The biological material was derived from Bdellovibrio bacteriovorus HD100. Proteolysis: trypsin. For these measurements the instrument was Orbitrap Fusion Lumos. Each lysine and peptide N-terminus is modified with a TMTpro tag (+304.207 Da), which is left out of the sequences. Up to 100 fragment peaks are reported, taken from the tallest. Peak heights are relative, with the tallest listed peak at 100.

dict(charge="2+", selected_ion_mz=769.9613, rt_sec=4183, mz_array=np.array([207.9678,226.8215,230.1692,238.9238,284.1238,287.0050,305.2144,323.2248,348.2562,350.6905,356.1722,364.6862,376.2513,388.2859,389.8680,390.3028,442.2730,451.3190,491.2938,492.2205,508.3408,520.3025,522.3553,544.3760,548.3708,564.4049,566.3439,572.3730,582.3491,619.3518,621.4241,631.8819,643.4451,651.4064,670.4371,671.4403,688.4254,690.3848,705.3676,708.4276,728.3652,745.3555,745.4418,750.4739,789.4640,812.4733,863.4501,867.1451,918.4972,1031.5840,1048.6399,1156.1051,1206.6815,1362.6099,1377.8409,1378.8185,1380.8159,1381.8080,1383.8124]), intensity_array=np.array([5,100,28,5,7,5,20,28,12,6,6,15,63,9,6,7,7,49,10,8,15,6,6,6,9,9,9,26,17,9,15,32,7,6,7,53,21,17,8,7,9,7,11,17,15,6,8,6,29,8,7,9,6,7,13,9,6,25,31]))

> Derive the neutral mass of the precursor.
By the relation M = (m/z − 1.00728) × 2, M is 1537.908 Da.

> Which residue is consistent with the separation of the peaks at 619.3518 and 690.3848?
The gap amounts to 71.0330; the matching residue is alanine (A) at residue mass 71.0371.

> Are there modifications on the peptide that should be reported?
The answer is no.

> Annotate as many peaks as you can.
305.2144 is cleaved tag; 451.3190 is y1; 491.2938 is b1; 508.3408 is y2; 619.3518 is b2; 621.4241 is y3; 690.3848 is b3; 750.4739 is y4; 789.4640 is b4; 918.4972 is b5; 1031.5840 is b6; 1048.6399 is y7

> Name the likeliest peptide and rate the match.
WQAVEIGK (0.99)

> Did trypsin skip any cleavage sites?
Missed cleavages: none.